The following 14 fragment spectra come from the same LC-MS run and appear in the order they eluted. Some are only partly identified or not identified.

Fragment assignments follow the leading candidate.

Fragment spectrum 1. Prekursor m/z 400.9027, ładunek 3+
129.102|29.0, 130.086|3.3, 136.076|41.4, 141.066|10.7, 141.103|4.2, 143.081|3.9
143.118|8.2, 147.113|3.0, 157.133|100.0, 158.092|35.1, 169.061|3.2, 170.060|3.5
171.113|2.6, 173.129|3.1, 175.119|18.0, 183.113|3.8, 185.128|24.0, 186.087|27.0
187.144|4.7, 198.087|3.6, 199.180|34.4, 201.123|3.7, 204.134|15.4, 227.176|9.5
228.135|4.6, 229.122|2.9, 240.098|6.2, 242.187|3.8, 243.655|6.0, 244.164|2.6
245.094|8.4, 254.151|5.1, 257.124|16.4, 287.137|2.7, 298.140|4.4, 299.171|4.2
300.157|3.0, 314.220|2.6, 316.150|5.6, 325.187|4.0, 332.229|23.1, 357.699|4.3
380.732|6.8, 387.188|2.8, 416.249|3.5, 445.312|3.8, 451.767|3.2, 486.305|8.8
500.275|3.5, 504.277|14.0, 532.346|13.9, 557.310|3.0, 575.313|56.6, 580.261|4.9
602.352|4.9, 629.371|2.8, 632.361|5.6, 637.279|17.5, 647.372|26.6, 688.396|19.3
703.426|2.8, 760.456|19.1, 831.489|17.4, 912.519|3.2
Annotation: 129.102 is y_1-18, 130.086 is y_1-17, 147.113 is y_1, 157.133 is a_2, 185.128 is b_2, 257.124 is int(NAA), 298.140 is int(LDS-18), 299.171 is b_3, 300.157 is int(ALD), 314.220 is y_2-18, 316.150 is int(LDS), 332.229 is y_2, 380.732 is y_6^2, 387.188 is int(ALDS), 416.249 is y_7^2, 445.312 is y_3, 451.767 is y_8^2, 500.275 is y_9-17^2, 532.346 is y_4, 647.372 is y_5, 760.456 is y_6, 831.489 is y_7
Leading candidate: ALNAALDSIK[Carbamidomethyl]K, probability 75%; alternatively none of these, probability 25%

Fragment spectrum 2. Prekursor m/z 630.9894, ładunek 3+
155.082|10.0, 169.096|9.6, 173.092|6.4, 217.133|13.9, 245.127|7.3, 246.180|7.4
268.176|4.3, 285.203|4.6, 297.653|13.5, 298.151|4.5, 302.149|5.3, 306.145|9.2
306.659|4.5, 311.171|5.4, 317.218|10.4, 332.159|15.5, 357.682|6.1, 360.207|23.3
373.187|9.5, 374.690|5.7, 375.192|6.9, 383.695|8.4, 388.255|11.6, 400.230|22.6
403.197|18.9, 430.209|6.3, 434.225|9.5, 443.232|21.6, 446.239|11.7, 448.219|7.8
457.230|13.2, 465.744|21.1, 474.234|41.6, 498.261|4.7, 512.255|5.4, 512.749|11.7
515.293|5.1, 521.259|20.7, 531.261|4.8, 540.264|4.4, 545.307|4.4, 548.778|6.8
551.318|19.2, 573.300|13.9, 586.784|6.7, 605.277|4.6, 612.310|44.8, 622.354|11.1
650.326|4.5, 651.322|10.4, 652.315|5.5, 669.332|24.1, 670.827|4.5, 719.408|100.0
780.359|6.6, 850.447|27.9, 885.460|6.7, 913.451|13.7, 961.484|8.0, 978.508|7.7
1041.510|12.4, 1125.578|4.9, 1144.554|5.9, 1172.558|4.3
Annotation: 155.082 is int(GP), 169.096 is int(PA), 217.133 is int(PF-28), 245.127 is int(PF), 246.180 is y_2, 268.176 is b_2-17, 285.203 is b_2, 297.653 is b_5-18^2, 302.149 is int(GPF), 306.145 is int(AYA), 306.659 is b_5^2, 317.218 is y_3, 332.159 is int(PAY), 360.207 is y_7^2, 373.187 is int(PFQ), 374.690 is b_7-18^2, 383.695 is b_7^2, 388.255 is y_4, 400.230 is b_3, 403.197 is int(PAYA), 430.209 is int(GPFQ), 457.230 is b_8^2, 474.234 is int(PAYAA), 512.255 is b_9-18^2, 512.749 is b_9-17^2, 521.259 is b_9^2, 551.318 is y_5, 573.300 is int(PAYAAV), 586.784 is b_10^2, 612.310 is b_5, 622.354 is y_6, 651.322 is b_6-18, 669.332 is b_6, 670.827 is b_12^2, 719.408 is y_7, 850.447 is y_8, 885.460 is a_8, 913.451 is b_8, 961.484 is y_9-17, 978.508 is y_9, 1041.510 is b_9, 1125.578 is y_10, 1144.554 is a_10, 1172.558 is b_10
Leading candidate: KRDPN[Deamidated]GPFQMPAYAAVK, probability 98%

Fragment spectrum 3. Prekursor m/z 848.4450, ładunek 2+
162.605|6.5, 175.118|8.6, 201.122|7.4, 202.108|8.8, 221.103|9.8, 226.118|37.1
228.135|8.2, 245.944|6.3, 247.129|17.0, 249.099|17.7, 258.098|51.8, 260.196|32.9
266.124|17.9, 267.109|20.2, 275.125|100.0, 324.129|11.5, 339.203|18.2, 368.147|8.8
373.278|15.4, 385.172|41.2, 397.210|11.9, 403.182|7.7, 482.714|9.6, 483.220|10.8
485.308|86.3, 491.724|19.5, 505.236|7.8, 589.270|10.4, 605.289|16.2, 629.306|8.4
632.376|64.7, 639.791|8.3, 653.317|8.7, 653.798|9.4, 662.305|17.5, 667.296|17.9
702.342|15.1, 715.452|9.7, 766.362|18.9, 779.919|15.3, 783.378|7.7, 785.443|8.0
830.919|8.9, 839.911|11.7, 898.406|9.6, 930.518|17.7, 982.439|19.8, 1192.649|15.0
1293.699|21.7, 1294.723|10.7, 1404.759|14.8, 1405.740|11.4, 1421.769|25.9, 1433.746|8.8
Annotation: 201.122 is int(VT), 228.135 is int(LN), 247.129 is a_2, 260.196 is y_2, 266.124 is int(HQ), 275.125 is b_2, 373.278 is y_3, 385.172 is b_3-18, 403.182 is b_3, 482.714 is b_8-18^2, 483.220 is b_8-18^2 isotope, 491.724 is b_8^2, 605.289 is b_10^2, 653.798 is b_11-17^2, 662.305 is b_11^2, 667.296 is b_5, 766.362 is b_6, 779.919 is y_13^2, 930.518 is y_8, 982.439 is b_8, 1192.649 is y_10, 1293.699 is y_11, 1404.759 is y_12-17, 1421.769 is y_12
Leading candidate: HHQTYVTN[Deamidated]LNNLIK, probability 95%

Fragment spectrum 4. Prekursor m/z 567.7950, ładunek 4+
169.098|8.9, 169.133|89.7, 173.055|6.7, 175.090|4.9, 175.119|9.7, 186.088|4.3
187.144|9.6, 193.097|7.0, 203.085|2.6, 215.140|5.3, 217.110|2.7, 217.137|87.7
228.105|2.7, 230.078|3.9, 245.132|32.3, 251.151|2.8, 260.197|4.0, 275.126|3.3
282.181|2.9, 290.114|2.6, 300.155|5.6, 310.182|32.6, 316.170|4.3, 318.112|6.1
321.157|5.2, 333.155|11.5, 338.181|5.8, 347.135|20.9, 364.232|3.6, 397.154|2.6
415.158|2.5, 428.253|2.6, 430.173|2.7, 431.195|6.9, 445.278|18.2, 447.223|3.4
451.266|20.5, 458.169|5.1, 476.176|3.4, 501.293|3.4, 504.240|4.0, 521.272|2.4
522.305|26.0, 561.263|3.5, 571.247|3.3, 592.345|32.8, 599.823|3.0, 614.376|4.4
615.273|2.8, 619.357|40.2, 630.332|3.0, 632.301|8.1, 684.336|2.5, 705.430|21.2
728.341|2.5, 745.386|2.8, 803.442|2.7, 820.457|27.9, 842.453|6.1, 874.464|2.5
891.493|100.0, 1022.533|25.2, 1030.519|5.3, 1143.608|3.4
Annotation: 173.055 is b_2, 175.119 is y_1, 230.078 is b_3, 282.181 is int(PAL), 310.182 is y_5^2, 321.157 is y_2-17, 338.181 is y_2, 364.232 is int(LIH), 451.266 is y_3, 458.169 is b_5-18, 476.176 is b_5, 501.293 is int(LIHH), 522.305 is y_4, 571.247 is b_6-18, 619.357 is y_5, 630.332 is b_12^2, 684.336 is b_7-18
Leading candidate: GDGYT[Dehydrated]ILIHHIGMSTAPALYR, probability 35%; alternatively none of these, probability 65%

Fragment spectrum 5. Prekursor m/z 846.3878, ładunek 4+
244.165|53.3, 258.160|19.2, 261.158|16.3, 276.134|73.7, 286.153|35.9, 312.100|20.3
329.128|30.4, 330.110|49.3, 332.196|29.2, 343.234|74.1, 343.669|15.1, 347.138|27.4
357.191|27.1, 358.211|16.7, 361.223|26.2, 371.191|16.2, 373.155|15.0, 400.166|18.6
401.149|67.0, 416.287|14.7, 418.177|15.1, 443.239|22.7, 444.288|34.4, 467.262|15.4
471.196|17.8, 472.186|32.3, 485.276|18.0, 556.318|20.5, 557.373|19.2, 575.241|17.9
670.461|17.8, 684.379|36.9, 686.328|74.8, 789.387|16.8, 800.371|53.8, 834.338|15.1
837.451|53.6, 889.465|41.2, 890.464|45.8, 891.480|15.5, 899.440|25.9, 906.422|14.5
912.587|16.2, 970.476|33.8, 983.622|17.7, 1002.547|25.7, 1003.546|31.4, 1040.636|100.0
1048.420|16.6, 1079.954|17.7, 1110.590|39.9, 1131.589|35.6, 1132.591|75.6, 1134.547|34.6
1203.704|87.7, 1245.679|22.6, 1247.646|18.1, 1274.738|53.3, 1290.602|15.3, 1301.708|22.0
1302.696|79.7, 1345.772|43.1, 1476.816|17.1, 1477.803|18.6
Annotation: 244.165 is y_2, 467.262 is b_6-18, 485.276 is b_6, 834.338 is y_7, 837.451 is b_9-18
Leading candidate: AGALTAIEQINAAGGAN[Deamidated]GNKFEAVM[Oxidation]MDDAC[Carbamidomethyl]EPK at M+1, probability 35%; alternatively AGALTAIEQIN[Deamidated]AAGGANGNKFEAVM[Oxidation]MDDAC[Carbamidomethyl]EPK at M+1, probability 10%; alternatively AGALTAIEQINAAGGANGN[Deamidated]KFEAVM[Oxidation]MDDAC[Carbamidomethyl]EPK at M+1, probability 10%; alternatively none of these, probability 45%

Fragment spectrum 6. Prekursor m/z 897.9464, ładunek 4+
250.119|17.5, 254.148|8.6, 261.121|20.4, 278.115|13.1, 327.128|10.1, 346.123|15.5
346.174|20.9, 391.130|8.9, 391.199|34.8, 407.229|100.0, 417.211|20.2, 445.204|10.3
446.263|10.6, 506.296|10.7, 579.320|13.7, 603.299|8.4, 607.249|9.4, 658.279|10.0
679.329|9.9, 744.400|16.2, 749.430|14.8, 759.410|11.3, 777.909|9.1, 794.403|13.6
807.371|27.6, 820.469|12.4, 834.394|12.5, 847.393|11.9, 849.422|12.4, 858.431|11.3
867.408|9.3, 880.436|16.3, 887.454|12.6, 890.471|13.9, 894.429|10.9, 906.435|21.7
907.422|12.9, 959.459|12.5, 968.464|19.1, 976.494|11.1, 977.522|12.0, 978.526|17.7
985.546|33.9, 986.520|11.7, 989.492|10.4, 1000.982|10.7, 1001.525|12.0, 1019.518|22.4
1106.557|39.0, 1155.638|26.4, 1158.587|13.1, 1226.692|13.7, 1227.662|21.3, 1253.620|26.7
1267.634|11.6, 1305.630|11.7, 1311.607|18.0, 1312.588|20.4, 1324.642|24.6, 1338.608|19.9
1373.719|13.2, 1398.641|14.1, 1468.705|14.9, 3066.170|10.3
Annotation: 391.130 is int(NEM[Oxidation]), 391.199 is b_3, 407.229 is y_3, 445.204 is b_4-17, 506.296 is y_4, 744.400 is y_6, 977.522 is y_17-18^2, 985.546 is y_8, 986.520 is y_17^2, 1155.638 is y_10, 1226.692 is y_11, 1253.620 is y_22-18^2, 1312.588 is b_13-18, 1373.719 is y_12, 1468.705 is y_27-17^2
Leading candidate: LNYASSGN[Deamidated]GSLQHVSTELLNEM[Oxidation]AGIQITHVPYK, probability 75%; alternatively LNYASSGNGSLQ[Deamidated]HVSTELLNEM[Oxidation]AGIQITHVPYK, probability 10%; alternatively none of these, probability 15%

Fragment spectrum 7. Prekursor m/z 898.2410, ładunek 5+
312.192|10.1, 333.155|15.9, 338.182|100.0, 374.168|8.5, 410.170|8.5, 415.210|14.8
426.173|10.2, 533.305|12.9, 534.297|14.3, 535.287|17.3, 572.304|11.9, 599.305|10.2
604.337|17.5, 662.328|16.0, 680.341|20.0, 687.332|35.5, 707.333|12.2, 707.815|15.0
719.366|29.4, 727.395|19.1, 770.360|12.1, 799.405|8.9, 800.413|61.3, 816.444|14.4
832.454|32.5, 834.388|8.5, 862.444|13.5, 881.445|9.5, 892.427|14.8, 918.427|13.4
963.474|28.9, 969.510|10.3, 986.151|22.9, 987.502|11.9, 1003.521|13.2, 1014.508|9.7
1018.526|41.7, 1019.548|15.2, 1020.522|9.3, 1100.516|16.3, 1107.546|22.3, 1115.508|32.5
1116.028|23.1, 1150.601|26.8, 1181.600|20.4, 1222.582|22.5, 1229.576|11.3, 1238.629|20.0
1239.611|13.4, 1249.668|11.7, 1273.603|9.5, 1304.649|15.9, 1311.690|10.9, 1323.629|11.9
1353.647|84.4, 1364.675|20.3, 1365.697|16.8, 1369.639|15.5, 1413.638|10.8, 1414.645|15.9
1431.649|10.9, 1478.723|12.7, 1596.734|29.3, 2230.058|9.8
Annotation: 312.192 is int(TPL), 338.182 is y_2, 374.168 is int(TSNA), 535.287 is b_11-18^2, 572.304 is b_6, 599.305 is int(PLTTDA), 680.341 is b_14^2, 687.332 is b_7, 707.333 is b_15-17^2, 707.815 is y_10-17^2, 800.413 is b_8, 862.444 is b_18-18^2, 892.427 is y_6, 963.474 is y_7, 986.151 is y_24^3, 1100.516 is y_8, 1115.508 is y_17^2, 1229.576 is y_9, 1413.638 is y_10-18, 1414.645 is y_10-18 isotope, 1431.649 is y_10, 1478.723 is y_24^2, 2230.058 is y_17
Leading candidate: KADGSLDLVSTSNAATPLTTDAKPLLTC[Carbamidomethyl]DVW[Oxidation]EHAYYIDYR, probability 40%; alternatively none of these, probability 60%

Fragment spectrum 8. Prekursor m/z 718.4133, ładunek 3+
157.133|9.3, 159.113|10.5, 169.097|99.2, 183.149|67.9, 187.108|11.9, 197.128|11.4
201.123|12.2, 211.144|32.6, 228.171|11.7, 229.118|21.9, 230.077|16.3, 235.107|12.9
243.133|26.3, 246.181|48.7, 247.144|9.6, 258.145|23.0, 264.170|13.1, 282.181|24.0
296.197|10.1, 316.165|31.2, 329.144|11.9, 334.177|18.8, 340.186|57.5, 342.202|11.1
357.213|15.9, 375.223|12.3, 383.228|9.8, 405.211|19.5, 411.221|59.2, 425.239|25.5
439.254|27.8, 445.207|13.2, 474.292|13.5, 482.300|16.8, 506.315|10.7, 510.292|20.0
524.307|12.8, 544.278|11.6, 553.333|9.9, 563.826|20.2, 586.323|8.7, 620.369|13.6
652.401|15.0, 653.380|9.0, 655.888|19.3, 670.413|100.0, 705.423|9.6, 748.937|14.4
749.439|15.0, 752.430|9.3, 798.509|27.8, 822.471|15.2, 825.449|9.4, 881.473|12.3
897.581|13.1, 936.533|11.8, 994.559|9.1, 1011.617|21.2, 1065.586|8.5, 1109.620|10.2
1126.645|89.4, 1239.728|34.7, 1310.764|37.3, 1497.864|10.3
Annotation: 159.113 is int(SV-28), 169.097 is b_2, 183.149 is int(PI-28), 187.108 is int(SV), 197.128 is int(PV), 201.123 is int(EV-28), 211.144 is int(PI), 228.171 is y_2-18, 229.118 is int(EV), 230.077 is int(N[Deamidated]N), 235.107 is int(FS), 243.133 is int(IE), 246.181 is y_2, 247.144 is int(VF), 258.145 is int(SVA), 264.170 is b_3-18, 282.181 is b_3, 296.197 is int(PVV), 316.165 is int(VFS-18), 329.144 is int(N[Deamidated]NV), 334.177 is int(VFS), 340.186 is int(PIE), 342.202 is int(IEV), 357.213 is y_3-18, 375.223 is y_3, 383.228 is a_4, 405.211 is int(FSVA), 411.221 is b_4, 425.239 is int(PVVE), 439.254 is int(PIEV), 474.292 is y_4, 482.300 is a_5, 506.315 is y_9^2, 510.292 is b_5, 524.307 is int(PVVEV), 563.826 is y_10^2, 586.323 is int(PIEVF), 620.369 is y_11^2, 652.401 is y_6-18, 655.888 is y_12^2, 670.413 is y_6, 705.423 is y_13^2, 748.937 is y_14^2, 749.439 is y_14^2 isotope, 798.509 is y_7, 822.471 is y_15^2, 825.449 is b_8-18, 897.581 is y_8, 936.533 is y_17^2, 1011.617 is y_9, 1109.620 is y_10-17, 1126.645 is y_10, 1239.728 is y_11, 1310.764 is y_12
Leading candidate: APIEVFSVAIN[Deamidated]NVKPVVEVK, probability 98%

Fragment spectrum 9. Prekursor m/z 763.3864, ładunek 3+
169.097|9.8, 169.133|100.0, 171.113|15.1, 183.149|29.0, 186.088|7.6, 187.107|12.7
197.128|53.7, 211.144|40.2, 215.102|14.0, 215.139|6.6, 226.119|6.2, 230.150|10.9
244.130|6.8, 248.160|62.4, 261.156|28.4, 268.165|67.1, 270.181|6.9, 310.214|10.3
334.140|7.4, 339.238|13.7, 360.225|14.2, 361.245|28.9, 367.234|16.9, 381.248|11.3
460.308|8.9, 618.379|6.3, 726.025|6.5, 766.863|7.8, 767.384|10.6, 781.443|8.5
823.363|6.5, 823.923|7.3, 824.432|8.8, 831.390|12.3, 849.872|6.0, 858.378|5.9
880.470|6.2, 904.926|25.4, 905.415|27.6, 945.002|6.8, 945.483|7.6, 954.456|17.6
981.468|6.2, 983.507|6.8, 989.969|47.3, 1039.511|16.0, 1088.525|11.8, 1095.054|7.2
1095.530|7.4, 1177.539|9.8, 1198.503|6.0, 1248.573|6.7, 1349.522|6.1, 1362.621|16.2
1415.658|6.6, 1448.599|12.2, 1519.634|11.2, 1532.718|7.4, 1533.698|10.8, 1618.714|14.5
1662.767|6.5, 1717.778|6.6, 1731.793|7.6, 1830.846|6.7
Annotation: 183.149 is a_2, 211.144 is b_2, 230.150 is y_2-18, 248.160 is y_2, 268.165 is int(PVA), 270.181 is int(VAV), 310.214 is b_3, 334.140 is int(FEG), 361.245 is y_3, 367.234 is int(PVAV), 381.248 is b_4, 460.308 is y_4, 618.379 is y_6, 766.863 is y_15^2, 781.443 is y_7, 831.390 is y_16^2, 904.926 is y_17^2, 954.456 is y_18^2, 981.468 is y_19-17^2, 983.507 is y_9, 989.969 is y_19^2, 1039.511 is y_20^2, 1177.539 is y_11, 1248.573 is y_12, 1362.621 is y_13, 1532.718 is y_15
Leading candidate: IPVAVFEGINAGDSDYSAVITK with a sodium ion in place of a proton (+21.982 Da); the site is not settled, probability 90%

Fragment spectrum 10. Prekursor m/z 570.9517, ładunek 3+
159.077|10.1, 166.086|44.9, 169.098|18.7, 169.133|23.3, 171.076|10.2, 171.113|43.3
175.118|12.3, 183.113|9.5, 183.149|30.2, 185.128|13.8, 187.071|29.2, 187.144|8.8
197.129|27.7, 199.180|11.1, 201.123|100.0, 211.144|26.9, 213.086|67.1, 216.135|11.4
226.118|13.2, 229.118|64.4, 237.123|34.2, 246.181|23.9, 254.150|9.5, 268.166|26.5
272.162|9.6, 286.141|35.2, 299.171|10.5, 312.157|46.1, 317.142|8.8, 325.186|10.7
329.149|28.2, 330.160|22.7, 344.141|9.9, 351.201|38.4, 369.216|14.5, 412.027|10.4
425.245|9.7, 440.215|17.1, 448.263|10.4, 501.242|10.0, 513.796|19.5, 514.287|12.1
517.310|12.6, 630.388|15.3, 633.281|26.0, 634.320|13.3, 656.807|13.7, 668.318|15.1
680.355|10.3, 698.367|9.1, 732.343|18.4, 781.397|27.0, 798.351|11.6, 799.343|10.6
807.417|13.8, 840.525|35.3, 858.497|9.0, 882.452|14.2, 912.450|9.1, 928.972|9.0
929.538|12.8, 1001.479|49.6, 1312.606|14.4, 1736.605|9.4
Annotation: 201.123 is a_2, 229.118 is b_2, 268.166 is int(GLP), 286.141 is b_3, 448.263 is y_4, 633.281 is b_6, 634.320 is y_6, 656.807 is y_12^2, 732.343 is b_7, 781.397 is y_7, 882.452 is y_8, 912.450 is b_9-18, 1312.606 is y_12
Leading candidate: VEGLPDVPTFGEMGLK plus a sodium ion in place of a proton (+21.982 Da), site not determined, probability 90%

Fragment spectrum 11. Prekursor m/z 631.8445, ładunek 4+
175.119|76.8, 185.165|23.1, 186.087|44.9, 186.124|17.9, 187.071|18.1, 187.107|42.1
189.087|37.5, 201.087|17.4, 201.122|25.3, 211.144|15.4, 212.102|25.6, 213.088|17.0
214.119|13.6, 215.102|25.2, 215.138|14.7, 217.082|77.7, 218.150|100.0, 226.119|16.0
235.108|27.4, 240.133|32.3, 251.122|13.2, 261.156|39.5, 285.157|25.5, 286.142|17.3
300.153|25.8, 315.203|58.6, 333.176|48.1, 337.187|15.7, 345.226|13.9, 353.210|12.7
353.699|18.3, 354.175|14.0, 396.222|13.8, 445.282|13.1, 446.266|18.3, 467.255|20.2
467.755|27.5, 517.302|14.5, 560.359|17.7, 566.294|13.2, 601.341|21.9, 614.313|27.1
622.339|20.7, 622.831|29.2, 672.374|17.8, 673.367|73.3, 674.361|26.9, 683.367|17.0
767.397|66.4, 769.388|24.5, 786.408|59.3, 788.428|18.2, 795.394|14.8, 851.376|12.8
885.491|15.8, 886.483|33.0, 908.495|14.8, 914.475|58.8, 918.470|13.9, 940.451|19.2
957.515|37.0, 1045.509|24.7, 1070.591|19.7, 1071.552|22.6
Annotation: 201.122 is y_2-17, 218.150 is y_2, 235.108 is a_2, 285.157 is int(ANV), 286.142 is int(VAN[Deamidated]), 315.203 is y_3, 337.187 is y_6^2, 396.222 is int(PIAN), 601.341 is b_5, 672.374 is b_6, 673.367 is y_6, 769.388 is b_7-17, 786.408 is b_7, 885.491 is b_8, 886.483 is y_8, 918.470 is y_18-17^2, 957.515 is y_9, 1070.591 is y_10, 1071.552 is b_10
Leading candidate: DFKPIANVAN[Deamidated]VANVIAVNPNFPAK, probability 80%; alternatively DFKPIANVANVAN[Deamidated]VIAVNPNFPAK, probability 10%

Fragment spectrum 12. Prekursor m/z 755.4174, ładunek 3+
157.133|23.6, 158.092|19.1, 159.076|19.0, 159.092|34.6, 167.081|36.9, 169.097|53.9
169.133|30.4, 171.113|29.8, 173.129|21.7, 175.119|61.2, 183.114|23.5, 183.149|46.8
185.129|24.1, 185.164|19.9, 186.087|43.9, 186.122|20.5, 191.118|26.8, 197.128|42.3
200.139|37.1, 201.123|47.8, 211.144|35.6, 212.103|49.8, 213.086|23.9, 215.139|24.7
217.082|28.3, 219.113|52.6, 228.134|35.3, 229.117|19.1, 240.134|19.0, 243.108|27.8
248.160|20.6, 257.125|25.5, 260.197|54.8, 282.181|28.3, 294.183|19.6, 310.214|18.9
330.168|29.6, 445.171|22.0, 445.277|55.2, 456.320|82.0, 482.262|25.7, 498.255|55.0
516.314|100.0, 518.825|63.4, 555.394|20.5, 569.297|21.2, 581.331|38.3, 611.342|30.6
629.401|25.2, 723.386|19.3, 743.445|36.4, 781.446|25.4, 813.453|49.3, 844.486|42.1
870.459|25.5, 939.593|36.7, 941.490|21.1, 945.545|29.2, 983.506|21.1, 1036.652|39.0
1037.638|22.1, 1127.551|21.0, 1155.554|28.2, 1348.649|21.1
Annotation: 260.197 is y_2, 310.214 is int(PVI), 456.320 is y_4, 482.262 is int(PN[Deamidated]GLV), 498.255 is b_9-17^2, 518.825 is y_10^2, 555.394 is y_5, 581.331 is int(PN[Deamidated]GLVV), 723.386 is b_6, 870.459 is b_7, 939.593 is y_9, 941.490 is b_8, 1036.652 is y_10, 1127.551 is b_10
Leading candidate: KYFNIGFAADTPN[Deamidated]GLVVPVIK, probability 85%; alternatively none of these, probability 15%

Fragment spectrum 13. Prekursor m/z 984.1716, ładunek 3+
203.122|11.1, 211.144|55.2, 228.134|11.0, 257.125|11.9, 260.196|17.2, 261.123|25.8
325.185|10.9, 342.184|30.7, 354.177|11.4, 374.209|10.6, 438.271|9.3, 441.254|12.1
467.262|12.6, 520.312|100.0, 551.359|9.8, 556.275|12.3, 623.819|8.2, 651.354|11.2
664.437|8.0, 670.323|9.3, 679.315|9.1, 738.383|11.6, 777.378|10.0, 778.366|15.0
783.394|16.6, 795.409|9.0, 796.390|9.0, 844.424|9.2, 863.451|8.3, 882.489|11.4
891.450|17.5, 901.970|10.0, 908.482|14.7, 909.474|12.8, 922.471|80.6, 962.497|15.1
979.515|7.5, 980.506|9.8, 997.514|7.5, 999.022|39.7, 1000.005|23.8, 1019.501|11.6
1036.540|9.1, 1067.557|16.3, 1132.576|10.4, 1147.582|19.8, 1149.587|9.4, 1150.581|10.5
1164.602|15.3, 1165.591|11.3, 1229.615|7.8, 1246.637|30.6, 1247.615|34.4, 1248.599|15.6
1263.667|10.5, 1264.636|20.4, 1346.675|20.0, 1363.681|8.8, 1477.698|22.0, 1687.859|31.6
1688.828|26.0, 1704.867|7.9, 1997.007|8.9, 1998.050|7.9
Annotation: -
Leading candidate: none found

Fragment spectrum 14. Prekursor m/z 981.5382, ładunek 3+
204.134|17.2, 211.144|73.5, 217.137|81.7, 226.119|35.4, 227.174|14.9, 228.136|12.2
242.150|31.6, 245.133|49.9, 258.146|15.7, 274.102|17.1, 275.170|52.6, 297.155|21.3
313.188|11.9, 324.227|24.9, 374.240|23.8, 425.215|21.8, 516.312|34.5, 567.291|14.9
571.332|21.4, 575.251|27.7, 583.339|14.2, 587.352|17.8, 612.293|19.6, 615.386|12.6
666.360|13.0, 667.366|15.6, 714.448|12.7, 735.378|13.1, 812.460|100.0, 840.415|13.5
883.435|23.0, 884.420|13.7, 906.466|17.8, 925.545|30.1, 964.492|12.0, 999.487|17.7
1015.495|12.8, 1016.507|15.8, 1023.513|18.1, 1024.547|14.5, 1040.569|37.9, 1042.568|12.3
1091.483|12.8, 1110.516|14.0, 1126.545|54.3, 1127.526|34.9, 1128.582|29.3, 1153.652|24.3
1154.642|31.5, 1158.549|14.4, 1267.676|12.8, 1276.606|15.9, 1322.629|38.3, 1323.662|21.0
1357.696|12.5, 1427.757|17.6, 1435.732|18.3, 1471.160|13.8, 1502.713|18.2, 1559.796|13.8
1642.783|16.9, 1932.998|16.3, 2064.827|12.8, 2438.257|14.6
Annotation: 242.150 is int(AAV), 297.155 is int(PQA), 425.215 is int(PQAQ), 516.312 is y_5, 567.291 is int(PQAQAA), 587.352 is y_6, 612.293 is b_12^2, 812.460 is y_8, 883.435 is b_9, 925.545 is y_9, 1040.569 is y_10, 1153.652 is y_11, 1322.629 is b_13, 1435.732 is b_14
Leading candidate: IAN[Ammonia-loss]GDMLGKDQPVILQLLDLPQAQAAVK, probability 20%; alternatively IANGDMLGKDQ[Ammonia-loss]PVILQLLDLPQAQAAVK, probability 15%; alternatively none of these, probability 65%
The site of the modification is ambiguous.

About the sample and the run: Biological source: Cupriavidus metallidurans CH34. Sample conditions: medium: Tris-buffered mineral salt medium with sodium gluconate. The protease used was trypsin. Which instrument and fragmentation? Orbitrap Exploris 480 and HCD.